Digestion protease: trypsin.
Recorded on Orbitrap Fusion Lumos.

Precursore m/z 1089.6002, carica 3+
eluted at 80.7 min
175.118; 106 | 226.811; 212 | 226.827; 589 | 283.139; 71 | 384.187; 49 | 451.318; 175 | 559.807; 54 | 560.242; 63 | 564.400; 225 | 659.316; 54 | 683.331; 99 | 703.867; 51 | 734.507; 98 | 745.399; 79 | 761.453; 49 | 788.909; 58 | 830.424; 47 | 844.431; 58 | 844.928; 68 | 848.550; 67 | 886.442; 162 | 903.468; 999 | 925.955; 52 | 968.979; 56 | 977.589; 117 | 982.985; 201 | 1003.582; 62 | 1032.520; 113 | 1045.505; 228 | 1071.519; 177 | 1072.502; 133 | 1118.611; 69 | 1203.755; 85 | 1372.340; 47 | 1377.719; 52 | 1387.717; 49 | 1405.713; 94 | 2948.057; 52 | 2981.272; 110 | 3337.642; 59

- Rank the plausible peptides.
  [TMTpro]-RGSVAIDDEGTPGQYNVLIENGILK[TMTpro], probability 99%

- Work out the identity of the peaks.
  283.139 [int PGQ], 384.187 [int TPGQ], 451.318 [y(1)], 559.807 [b(8) 2+], 560.242 [int PGQYN], 564.400 [y(2)], 659.316 [int PGQYNV], 734.507 [y(4)], 844.431 [b(14) 2+], 844.928 [b(14) 2+ iso1], 848.550 [y(5)], 925.955 [b(15) 2+], 977.589 [y(6)], 982.985 [b(16) 2+], 1003.582 [b(7)], 1032.520 [b(17) 2+], 1118.611 [b(8)], 1203.755 [y(8)], 1377.719 [a(11)], 1387.717 [b(11)-H2O], 1405.713 [b(11)]